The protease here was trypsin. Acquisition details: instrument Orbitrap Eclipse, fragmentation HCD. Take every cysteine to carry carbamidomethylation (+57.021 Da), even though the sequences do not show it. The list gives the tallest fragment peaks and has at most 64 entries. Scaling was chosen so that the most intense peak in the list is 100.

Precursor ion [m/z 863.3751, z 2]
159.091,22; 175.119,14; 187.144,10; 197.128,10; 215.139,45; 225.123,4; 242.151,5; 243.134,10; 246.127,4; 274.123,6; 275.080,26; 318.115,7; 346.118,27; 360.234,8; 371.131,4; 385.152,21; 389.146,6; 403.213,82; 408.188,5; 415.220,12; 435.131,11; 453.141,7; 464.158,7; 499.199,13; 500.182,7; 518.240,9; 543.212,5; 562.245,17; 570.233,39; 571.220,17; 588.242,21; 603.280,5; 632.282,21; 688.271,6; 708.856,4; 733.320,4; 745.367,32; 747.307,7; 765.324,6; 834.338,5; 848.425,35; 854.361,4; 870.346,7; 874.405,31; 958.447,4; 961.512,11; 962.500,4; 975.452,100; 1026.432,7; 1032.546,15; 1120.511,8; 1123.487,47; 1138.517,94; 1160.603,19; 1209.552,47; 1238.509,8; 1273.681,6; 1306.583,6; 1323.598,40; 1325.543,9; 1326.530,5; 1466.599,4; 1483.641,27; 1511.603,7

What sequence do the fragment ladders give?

Precursor neutral mass is 1724.736 Da (m/z 863.3751, charge state 2+).

Reading the y ions from the C-terminus, with water plus a proton (19.018) as the start:
y1 175.119: +156.101 = R
y3 403.213: +228.094 = possibly D + L/I, or E + V, or M + P, or N + N (order not shown)
y4 518.240: +115.027 = D
y5 632.282: +114.042 = N
y6 745.367: +113.085 = L/I
y7 874.405: +129.038 = E
y8 975.452: +101.047 = T
y9 1138.517: +163.065 = Y
y10 1209.552: +71.035 = A
y11 1323.598: +114.046 = N
y12 1483.641: +160.043 = C(+57.02)
What is left from the last y ion to MH+: 242.10 = possibly N + Q (order not shown)

b ions, from the N-terminus, starting at a proton (1.007):
b2 243.134: +242.127 = possibly E + L/I, or K + N (order not shown)
b? 588.242: +345.108 = an unresolved gap

Reading, N- to C-terminus: <242.127>CNAYTELND<228.094>R (unresolved stretches are given as masses). Each L may be isoleucine.

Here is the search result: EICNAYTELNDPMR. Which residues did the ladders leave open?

EI accounts for the 242.127 gap (calc. 242.127).
PM accounts for the 228.094 gap (calc. 228.093).
Its calculated mass is 1724.750 Da, and the precursor gives 1724.736.

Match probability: 99%
Marked peaks: 975.452 [y(8)], 1138.517 [y(9)], 403.213 [y(3)], 1209.552 [y(10)], 215.139 [a(2)], 1323.598 [y(11)], 570.233 [b(5)-18], 745.367 [y(6)], 874.405 [y(7)], 346.118 [int. CNA], 1483.641 [y(12)], 275.080 [int. CN], 385.152 [b(3)-18], 632.282 [y(5)], 588.242 [b(5)], 571.220 [b(5)-17], 175.119 [y(1)], 499.199 [b(4)-18], 243.134 [b(2)], 518.240 [y(4)], 1120.511 [y(9)-18], 500.182 [b(4)-17], 1306.583 [y(11)-17], 274.123 [int. IC], 834.338 [b(7)-18], 225.123 [b(2)-18], 733.320 [y(12)-18(2+)], 1466.599 [y(12)-17], 246.127 [int. IC-28]